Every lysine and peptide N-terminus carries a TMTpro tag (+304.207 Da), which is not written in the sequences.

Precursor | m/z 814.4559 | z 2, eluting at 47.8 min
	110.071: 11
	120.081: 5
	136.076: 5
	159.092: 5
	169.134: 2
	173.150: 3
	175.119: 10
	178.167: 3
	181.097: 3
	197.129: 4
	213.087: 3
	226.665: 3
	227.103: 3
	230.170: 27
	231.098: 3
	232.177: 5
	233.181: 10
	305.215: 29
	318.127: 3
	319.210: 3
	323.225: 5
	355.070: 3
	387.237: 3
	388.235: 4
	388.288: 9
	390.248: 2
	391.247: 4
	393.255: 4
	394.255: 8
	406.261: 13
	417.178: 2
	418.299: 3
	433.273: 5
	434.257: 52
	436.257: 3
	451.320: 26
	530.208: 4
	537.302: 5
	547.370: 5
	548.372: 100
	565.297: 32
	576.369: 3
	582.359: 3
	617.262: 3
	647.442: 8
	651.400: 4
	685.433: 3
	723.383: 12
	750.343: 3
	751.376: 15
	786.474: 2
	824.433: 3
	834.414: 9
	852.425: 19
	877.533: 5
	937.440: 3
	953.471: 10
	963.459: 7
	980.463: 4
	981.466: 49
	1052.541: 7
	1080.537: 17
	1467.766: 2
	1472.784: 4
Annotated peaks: imm. W at 159.092; int VP-CO at 169.134; int VP at 197.129; int TE-H2O at 213.087; int TE at 231.098; intact tag at 305.215; int MW at 318.127; a1 at 406.261; int WTE at 417.178; b1 at 434.257; y1 at 451.320; a2 at 537.302; y2 at 548.372; b2 at 565.297; y3 at 647.442; a3 at 723.383; b3 at 751.376; a4 at 824.433; b4-H2O at 834.414; b4 at 852.425; y5 at 877.533; a5 at 953.471; b5-H2O at 963.459; b5 at 981.466; a6 at 1052.541; b6 at 1080.537
Likeliest peptide: EMWTEVPK (confidence 99%)
Calculated mass: 1626.8937 Da | Precursor mass error: +2.2 ppm | Share of listed intensity explained: 71% | Backbone bonds with an ion: 7 of 7 | Source protein: Small nuclear ribonucleoprotein Sm D2 (SNRPD2, P62316) | Protein positions: 72-79 | Order taken from the database: none

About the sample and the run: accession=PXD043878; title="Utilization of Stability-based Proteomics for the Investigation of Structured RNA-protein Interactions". Sample: Homo sapiens. Recorded for this sample: strain: LNCaP; material: nuclear lysate. For digestion, trypsin was used. Spectra from Orbitrap Exploris 480, fragmentation method HCD.